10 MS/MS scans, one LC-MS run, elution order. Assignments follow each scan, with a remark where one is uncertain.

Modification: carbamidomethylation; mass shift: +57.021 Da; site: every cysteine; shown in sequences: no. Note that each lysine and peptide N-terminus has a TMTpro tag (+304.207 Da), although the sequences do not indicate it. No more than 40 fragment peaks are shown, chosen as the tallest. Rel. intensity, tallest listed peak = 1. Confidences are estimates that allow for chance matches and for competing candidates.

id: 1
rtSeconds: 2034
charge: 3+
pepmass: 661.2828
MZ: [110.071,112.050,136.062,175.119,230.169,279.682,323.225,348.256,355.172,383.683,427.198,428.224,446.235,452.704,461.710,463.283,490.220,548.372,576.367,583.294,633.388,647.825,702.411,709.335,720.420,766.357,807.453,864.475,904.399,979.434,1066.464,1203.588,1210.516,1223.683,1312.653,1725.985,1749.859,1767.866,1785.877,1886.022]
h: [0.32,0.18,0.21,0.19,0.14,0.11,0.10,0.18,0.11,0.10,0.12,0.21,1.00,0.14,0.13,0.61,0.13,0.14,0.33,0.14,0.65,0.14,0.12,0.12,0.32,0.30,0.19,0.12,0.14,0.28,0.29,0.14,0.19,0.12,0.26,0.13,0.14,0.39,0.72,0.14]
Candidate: GTLGSSGS[+79.9663]SGGS[+79.9663]HPSSR
Posterior probability: 85%
Next best: GTLGSSGSS[+79.9663]GGS[+79.9663]HPSSR (confidence 10%)
The fragments leave the site open.
Mods: phosphorylation on S8 and phosphorylation on S12
Precursor mass error: +0.1 ppm
Intensity explained: 54%
Bonds covered: 9 of 16
Protein match: Abl-interactor 2 (Abi2, A0ABK0L5F0)
Measured neutral mass: 1980.827 Da
Peaks accounted for (best match): Imm-H at 110.071, y1 at 175.119, y7-98^2+ at 355.172, y8-98^2+ at 383.683, y9-98^2+ at 427.198, y4-18 at 428.224, y4 at 446.235, b2 at 463.283, a3 at 548.372, b3 at 576.367, y5 at 583.294, b4 at 633.388, b5-18 at 702.411, y7-98 at 709.335, b5 at 720.420, y8-98 at 766.357, b6 at 807.453, b7 at 864.475

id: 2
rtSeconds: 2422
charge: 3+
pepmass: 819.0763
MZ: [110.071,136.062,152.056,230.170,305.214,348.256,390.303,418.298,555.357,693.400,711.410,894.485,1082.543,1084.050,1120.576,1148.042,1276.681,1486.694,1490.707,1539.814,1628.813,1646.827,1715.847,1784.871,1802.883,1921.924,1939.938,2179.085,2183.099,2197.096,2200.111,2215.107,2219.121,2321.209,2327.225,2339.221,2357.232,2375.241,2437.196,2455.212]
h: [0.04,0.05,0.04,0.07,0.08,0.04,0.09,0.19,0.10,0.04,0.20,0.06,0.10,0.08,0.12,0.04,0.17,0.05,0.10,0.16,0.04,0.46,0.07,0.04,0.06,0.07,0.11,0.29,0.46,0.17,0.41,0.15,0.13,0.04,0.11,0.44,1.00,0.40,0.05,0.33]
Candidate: IHSS[+79.9663]PSADRPEGEEQK
Posterior probability: 80%
Next best: IHSSPS[+79.9663]ADRPEGEEQK (confidence 5%); other (confidence 15%)
The fragments leave the site open.
Protein match: GPRIN family member 3 (Gprin3, A0ABK0LZG4)
Measured neutral mass: 2454.207 Da
Peaks accounted for (best match): Imm-H at 110.071, intact tag at 305.214, a1 at 390.303, b1 at 418.298, b2 at 555.357, b4-98 at 711.410, y5 at 894.485, y7 at 1120.576, y8 at 1276.681, y12-18 at 1628.813, y12 at 1646.827, y13-98 at 1715.847, y14-98 at 1802.883, y15-98 at 1939.938, precursor at 2455.212

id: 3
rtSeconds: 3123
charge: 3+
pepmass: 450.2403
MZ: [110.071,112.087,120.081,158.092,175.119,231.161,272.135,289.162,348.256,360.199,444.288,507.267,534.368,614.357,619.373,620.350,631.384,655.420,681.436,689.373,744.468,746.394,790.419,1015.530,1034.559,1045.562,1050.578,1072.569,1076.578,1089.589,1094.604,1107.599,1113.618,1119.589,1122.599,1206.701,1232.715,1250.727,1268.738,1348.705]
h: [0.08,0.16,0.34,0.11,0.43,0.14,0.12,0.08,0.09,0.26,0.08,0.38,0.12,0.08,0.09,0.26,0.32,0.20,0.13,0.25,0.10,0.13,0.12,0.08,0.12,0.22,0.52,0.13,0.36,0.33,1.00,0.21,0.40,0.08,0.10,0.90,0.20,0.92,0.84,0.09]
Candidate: RTS[+79.9663]LFANR
Posterior probability: 85%
Next best: RT[+79.9663]SLFANR (confidence 10%)
The fragments leave the site open.
Mods: phosphorylation on S3
Precursor mass error: +0.4 ppm
Intensity explained: 31%
Bonds covered: 6 of 7
Protein match: Arf-GAP with GTPase, ANK repeat and PH domain-containing protein 2 (Agap2, Q8CGU4)
Measured neutral mass: 1347.699 Da
Peaks accounted for (best match): Imm-R-17 at 112.087, Imm-F at 120.081, y1-17 at 158.092, y1 at 175.119, b1^2+ at 231.161, y2-17 at 272.135, y2 at 289.162, y3 at 360.199, y4 at 507.267, a2 at 534.368, y5 at 620.350, b3-98 at 631.384, y6-98 at 689.373, b4-98 at 744.468, y7-98 at 790.419, precursor at 1348.705

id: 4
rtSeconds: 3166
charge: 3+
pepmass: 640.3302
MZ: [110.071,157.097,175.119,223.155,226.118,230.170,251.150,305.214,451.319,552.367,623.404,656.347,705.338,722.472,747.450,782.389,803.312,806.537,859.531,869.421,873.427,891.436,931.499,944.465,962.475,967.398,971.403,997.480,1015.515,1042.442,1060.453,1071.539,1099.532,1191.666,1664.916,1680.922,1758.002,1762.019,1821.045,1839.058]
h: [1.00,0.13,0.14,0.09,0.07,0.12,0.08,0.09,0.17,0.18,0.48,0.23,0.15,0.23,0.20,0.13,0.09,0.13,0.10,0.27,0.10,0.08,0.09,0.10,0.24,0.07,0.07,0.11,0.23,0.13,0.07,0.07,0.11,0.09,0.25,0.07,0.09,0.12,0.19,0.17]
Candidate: S[+79.9663]SEDVSAHVATK
Posterior probability: 55%
Next best: SS[+79.9663]EDVSAHVATK (confidence 45%)
The fragments leave the site open.
Measured neutral mass: 1917.969 Da
Peaks accounted for (best match): Imm-H at 110.071, intact tag at 305.214, y1 at 451.319, y2 at 552.367, y3 at 623.404, b4-98 at 705.338, y4 at 722.472, b4 at 803.312, y5 at 859.531, b6-98 at 891.436, b7-98 at 962.475, b6-18 at 971.403, b7-18 at 1042.442, b7 at 1060.453, b8-98 at 1099.532

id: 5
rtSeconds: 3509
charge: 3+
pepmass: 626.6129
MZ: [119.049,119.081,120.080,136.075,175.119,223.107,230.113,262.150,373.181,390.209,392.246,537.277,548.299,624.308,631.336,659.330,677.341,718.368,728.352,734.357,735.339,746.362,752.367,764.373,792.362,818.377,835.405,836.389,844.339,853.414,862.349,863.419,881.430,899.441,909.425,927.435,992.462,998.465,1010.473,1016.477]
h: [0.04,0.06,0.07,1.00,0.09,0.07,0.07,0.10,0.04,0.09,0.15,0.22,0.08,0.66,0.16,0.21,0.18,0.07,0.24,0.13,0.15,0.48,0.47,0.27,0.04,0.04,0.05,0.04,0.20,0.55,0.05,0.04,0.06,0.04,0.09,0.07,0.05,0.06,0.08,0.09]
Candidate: SSS[+79.9663]ESYTQSFQSR
Posterior probability: 55%
Next best: SS[+79.9663]SESYTQSFQSR (confidence 45%)
The fragments leave the site open.
Protein match: Phosphatidylinositol 4-kinase type 2-alpha (Pi4k2a, Q99M64)
Measured neutral mass: 1876.817 Da
Peaks accounted for (best match): Imm-F at 120.080, Imm-Y at 136.075, y1 at 175.119, int. TQ at 230.113, y2 at 262.150, y3-17 at 373.181, y3 at 390.209, b1 at 392.246, y4 at 537.277, b3-98 at 548.299, y5 at 624.308, b4-98 at 677.341, y6-18 at 734.357, y6-17 at 735.339, y6 at 752.367, b5-98 at 764.373, y7-18 at 835.405, y7-17 at 836.389, b5-18 at 844.339, y7 at 853.414, b5 at 862.349, b6-98 at 927.435, y8-18 at 998.465, y8 at 1016.477

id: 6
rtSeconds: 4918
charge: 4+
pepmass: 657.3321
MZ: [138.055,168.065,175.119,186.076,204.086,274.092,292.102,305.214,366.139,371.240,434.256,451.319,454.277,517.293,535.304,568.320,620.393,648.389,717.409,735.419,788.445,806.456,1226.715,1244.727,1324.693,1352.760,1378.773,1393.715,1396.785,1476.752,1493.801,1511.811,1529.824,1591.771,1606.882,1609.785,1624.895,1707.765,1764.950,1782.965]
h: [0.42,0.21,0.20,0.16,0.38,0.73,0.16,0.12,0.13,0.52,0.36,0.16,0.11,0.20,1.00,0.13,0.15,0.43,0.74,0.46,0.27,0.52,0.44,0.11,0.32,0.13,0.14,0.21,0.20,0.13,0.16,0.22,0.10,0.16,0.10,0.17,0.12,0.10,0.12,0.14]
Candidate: ETISAIDTS[+79.9663]PKENT[+79.9663]PVR
Posterior probability: 65%
Next best: ETISAIDT[+79.9663]SPKENT[+79.9663]PVR (confidence 30%)
The fragments leave the site open.
Measured neutral mass: 2625.299 Da
Peaks accounted for (best match): y1 at 175.119, intact tag at 305.214, y3 at 371.240, b1 at 434.256, y4-98 at 454.277, b2-18 at 517.293, b2 at 535.304, y5-98 at 568.320, a3 at 620.393, b3 at 648.389, b4-18 at 717.409, b4 at 735.419, b5-18 at 788.445, b5 at 806.456, y8-98 at 1226.715, y8 at 1324.693, y9-98 at 1393.715, y11-98 at 1609.785, y11 at 1707.765

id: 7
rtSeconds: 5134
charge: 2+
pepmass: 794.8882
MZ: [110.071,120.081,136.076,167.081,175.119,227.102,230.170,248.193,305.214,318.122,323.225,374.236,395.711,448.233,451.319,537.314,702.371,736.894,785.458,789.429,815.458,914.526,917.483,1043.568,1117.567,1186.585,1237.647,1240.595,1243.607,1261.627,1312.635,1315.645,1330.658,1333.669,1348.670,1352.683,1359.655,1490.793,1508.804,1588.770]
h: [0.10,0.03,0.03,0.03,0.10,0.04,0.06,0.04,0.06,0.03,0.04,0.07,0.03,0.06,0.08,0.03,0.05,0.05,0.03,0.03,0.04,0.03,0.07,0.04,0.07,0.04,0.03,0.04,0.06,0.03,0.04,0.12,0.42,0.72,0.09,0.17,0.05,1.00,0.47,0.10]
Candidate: S[+79.9663]AEQIVELCR
Posterior probability: 90%
Mods: phosphorylation on S1
Precursor mass error: -2.1 ppm
Intensity explained: 15%
Bonds covered: 5 of 9
Protein match: TIAM Rac1 associated GEF 2 (Tiam2, D3ZMS5)
Measured neutral mass: 1587.762 Da
Peaks accounted for: y1 at 175.119, intact tag at 305.214, y2-17 at 318.122, y3 at 448.233, b4-98 at 702.371, y6 at 789.429, b5-98 at 815.458, b6-98 at 914.526, y7 at 917.483, b7-98 at 1043.568, y9 at 1117.567, precursor at 1588.770

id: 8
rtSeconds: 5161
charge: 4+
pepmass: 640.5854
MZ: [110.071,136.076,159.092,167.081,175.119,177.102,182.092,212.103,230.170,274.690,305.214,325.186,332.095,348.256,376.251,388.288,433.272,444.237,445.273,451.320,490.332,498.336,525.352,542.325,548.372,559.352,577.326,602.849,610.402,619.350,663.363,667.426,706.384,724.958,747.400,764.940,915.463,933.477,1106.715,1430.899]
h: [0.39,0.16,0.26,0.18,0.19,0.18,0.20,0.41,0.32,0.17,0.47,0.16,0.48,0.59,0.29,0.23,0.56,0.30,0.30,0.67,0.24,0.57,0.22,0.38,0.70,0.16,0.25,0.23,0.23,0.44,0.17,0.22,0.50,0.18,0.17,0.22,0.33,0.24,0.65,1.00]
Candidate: QWSS[+79.9663]SAPNLGKS[+79.9663]PK
Posterior probability: 50%
Next best: QWSSS[+79.9663]APNLGKS[+79.9663]PK (confidence 50%)
The fragments leave the site open.
Protein match: Mitogen-activated protein kinase kinase kinase 10 (Map3k10, D3ZG83)
Measured neutral mass: 2558.312 Da
Peaks accounted for (best match): Imm-W at 159.092, int. PN at 212.103, y2^2+ at 274.690, intact tag at 305.214, int. PNL at 325.186, b1 at 433.272, y1 at 451.320, int. GK at 490.332, y4-98^2+ at 525.352, y2 at 548.372, y5^2+ at 602.849, y6-98^2+ at 610.402, b2 at 619.350, y7-98^2+ at 667.426, b3 at 706.384, y8^2+ at 764.940, b6-98 at 933.477, y5-98 at 1106.715, y8-98 at 1430.899

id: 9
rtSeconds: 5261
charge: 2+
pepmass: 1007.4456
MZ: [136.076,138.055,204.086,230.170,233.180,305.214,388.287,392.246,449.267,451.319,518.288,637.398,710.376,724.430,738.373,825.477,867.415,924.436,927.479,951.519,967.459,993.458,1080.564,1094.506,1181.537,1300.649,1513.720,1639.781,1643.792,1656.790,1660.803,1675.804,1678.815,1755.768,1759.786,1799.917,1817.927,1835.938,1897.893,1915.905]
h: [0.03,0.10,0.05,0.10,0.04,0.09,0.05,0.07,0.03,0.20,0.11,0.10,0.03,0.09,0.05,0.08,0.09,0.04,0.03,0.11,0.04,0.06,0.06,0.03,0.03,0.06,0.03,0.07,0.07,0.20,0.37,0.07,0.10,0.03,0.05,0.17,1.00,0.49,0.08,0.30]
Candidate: SGS[+79.9663]GYEGS[+79.9663]TSWK
Posterior probability: 95%
Mods: phosphorylation on S3 and phosphorylation on S8
Precursor mass error: -0.6 ppm
Intensity explained: 25%
Bonds covered: 6 of 11
Protein match: C-type lectin domain family 2 member L (Clec2l, Q0ZCA7)
Measured neutral mass: 2012.877 Da
Peaks accounted for: Imm-Y at 136.076, intact tag at 305.214, b1 at 392.246, b2 at 449.267, y1 at 451.319, b3-98 at 518.288, y2 at 637.398, y3 at 724.430, b5-98 at 738.373, y4 at 825.477, b6-98 at 867.415, b7-98 at 924.436, y6-98 at 951.519, y7-98 at 1080.564, y9-98 at 1300.649

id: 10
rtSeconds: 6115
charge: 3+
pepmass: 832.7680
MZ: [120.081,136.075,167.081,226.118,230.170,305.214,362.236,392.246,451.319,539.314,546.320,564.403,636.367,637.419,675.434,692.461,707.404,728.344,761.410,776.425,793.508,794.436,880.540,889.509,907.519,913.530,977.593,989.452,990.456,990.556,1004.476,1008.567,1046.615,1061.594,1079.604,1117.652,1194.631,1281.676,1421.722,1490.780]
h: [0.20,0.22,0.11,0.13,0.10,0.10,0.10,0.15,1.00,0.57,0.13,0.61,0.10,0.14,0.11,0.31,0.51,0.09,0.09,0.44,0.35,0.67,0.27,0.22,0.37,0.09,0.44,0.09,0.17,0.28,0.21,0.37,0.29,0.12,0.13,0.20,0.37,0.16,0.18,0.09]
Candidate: SFPASLTADSAS[+79.9663]PSTQLK
Posterior probability: 99%
Mods: phosphorylation on S12
Precursor mass error: +0.6 ppm
Intensity explained: 81%
Bonds covered: 15 of 17
Protein match: Ribosomal protein S6 kinase delta-1 (Rps6kc1, A0A0G2KB60)
Measured neutral mass: 2495.282 Da
Peaks accounted for: Imm-F at 120.081, intact tag at 305.214, b1 at 392.246, y1 at 451.319, b2 at 539.314, y2 at 564.403, b3 at 636.367, y3-17 at 675.434, y3 at 692.461, b4 at 707.404, b5-18 at 776.425, y4 at 793.508, b5 at 794.436, y5 at 880.540, b6-18 at 889.509, b6 at 907.519, y6 at 977.593, b7-18 at 990.556, b7 at 1008.567, y7-98 at 1046.615, b8-18 at 1061.594, b8 at 1079.604, y8-98 at 1117.652, b9 at 1194.631, b12-98 at 1421.722

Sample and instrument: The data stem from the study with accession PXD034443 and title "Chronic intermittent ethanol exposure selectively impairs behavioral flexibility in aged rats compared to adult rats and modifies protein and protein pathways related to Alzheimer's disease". Organism: Rattus norvegicus. The protease used was trypsin. Which instrument? Q Exactive HF.